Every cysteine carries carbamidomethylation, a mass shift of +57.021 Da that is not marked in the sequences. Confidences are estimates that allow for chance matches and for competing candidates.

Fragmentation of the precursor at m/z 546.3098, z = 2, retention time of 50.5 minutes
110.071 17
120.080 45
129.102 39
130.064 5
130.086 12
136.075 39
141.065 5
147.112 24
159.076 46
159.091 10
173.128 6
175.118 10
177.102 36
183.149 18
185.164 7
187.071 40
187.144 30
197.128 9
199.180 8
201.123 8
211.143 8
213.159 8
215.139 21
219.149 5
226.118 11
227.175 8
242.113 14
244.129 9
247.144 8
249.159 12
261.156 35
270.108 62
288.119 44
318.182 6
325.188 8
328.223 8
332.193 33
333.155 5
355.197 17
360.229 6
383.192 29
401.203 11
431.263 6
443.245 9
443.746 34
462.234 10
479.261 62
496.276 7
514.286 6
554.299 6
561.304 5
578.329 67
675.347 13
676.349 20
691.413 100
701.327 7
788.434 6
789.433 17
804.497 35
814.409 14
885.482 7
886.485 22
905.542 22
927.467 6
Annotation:
147.112	y1 +K
261.156	y2 +N
332.193	y3 +A
479.261	y4 +F
578.329	y5 +V
691.413	y6 +L
804.497	y7 +L
905.542	y8 +T
187.071	b2 +DA
288.119	b3 +T
401.203	b4 +L
514.286	b5 +L
129.102	y1-H2O
130.086	y1-NH3
244.129	y2-NH3
462.234	y4-NH3
561.304	y5-NH3
270.108	b3-H2O
383.192	b4-H2O
496.276	b5-H2O
159.076	a2
185.164	internal LV-CO
187.144	internal TL-CO
197.128	internal TL-H2O
199.180	internal LL-CO
213.159	internal LV
215.139	internal TL
219.149	internal VF-CO
227.175	internal LL
247.144	internal VF
318.182	internal VFA
328.223	internal TLL
333.155	internal FAN
360.229	internal LVF
431.263	internal LVFA
120.080	immonium F
Peptide call: DATLLVFANK
Chance of being right: 99%
Modifications: none
Calculated mass: 1090.6023 Da
Mass error: +2.6 ppm
Bonds covered: 8 of 9
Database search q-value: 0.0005
Observed mass: 1090.605 Da
Residues whose order the peaks leave open: D1-A2

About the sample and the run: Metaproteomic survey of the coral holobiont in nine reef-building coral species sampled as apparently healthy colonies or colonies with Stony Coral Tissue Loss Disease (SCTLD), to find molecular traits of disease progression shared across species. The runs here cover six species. Experimental condition: organism: Meandrina meandrites; material: coral nubbin (tissue with skeleton). The sample was digested using trypsin. Data acquired on Orbitrap Fusion Lumos.